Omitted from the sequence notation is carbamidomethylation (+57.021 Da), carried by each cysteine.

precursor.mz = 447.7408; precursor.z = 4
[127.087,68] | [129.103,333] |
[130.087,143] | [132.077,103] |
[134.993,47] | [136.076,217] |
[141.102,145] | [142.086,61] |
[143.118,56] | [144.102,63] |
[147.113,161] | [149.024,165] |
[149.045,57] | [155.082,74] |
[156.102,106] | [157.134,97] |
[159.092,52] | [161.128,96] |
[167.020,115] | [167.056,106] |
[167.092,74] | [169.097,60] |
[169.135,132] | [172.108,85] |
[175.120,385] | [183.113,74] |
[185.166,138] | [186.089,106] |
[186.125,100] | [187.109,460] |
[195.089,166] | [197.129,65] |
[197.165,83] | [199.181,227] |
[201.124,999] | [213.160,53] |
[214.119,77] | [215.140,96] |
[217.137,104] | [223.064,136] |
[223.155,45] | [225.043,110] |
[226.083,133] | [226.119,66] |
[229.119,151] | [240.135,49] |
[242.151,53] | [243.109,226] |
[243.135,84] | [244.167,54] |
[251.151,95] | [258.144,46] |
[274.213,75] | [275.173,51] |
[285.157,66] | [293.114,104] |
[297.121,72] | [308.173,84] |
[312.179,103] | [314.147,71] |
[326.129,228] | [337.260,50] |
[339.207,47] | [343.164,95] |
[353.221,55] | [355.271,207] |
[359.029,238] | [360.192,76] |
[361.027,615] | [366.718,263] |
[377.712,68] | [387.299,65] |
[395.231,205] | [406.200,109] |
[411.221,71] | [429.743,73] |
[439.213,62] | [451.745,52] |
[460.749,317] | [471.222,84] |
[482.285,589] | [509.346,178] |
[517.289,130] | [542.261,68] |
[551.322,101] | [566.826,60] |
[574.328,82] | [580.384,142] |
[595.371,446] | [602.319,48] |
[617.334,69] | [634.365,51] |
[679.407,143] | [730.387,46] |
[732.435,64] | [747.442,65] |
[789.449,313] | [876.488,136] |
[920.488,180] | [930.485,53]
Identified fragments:
mz,ion
175.120,y(1)
312.179,y(2)
482.285,y(4)
595.371,y(5)
732.435,y(6)
366.718,y(6)²⁺
789.449,y(7)
395.231,y(7)²⁺
920.488,y(8)
460.749,y(8)²⁺
517.289,y(9)²⁺
566.826,y(10)²⁺
229.119,b(2)
343.164,b(3)
471.222,b(4)
542.261,b(5)
201.124,a(2)
285.157,ANV internal
308.173,GHL internal
314.147,NQA internal
326.129,MGH internal
439.213,IMGH internal
Best candidate: DINQANVIMGHLGIHR (confidence 0.99)
Modified residues: none | Elemental formula: C76H126N26O22S | Calculated mass: 1786.9261 Da | Matched intensity: 37% | Cleavages seen: 13 of 15 | Observed mass: 1786.934 Da

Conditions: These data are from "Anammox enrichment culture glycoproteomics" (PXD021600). Organisms in this study: Candidatus Kuenenia stuttgartensis and Candidatus Brocadia sapporoensis. The sample: material: enrichment culture biomass. The peptides result from digestion with trypsin. Instrument: Q Exactive; fragmentation: HCD.